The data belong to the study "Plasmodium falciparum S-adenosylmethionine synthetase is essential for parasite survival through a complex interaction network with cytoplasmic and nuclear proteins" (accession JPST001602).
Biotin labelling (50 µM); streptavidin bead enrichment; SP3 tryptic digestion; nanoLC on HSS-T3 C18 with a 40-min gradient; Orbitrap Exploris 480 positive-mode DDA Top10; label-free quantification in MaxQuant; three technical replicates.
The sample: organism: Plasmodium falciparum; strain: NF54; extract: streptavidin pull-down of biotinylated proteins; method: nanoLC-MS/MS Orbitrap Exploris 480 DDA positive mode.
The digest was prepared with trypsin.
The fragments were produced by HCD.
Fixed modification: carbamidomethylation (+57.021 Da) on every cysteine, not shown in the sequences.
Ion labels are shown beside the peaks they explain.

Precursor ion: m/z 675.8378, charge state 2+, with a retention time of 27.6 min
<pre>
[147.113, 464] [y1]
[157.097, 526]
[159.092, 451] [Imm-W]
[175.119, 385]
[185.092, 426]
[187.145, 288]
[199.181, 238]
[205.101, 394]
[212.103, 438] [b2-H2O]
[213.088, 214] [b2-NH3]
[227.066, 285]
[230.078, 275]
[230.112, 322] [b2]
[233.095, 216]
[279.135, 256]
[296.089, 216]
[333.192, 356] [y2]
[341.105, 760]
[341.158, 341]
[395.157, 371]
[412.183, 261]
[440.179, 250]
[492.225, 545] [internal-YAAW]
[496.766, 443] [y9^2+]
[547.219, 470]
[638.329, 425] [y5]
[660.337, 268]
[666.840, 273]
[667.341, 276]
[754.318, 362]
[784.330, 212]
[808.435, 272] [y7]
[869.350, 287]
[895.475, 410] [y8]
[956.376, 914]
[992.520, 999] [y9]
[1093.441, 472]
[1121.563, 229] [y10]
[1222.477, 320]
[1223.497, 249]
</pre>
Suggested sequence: QTEPSGIYAAWK
ID confidence: 99%
Other contenders: none
Modifications: none
Calculated mass: 1349.6616 Da
Intensity explained: 37%
Bonds covered: 7 of 11
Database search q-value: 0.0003
Specificity: one end was not made by the enzyme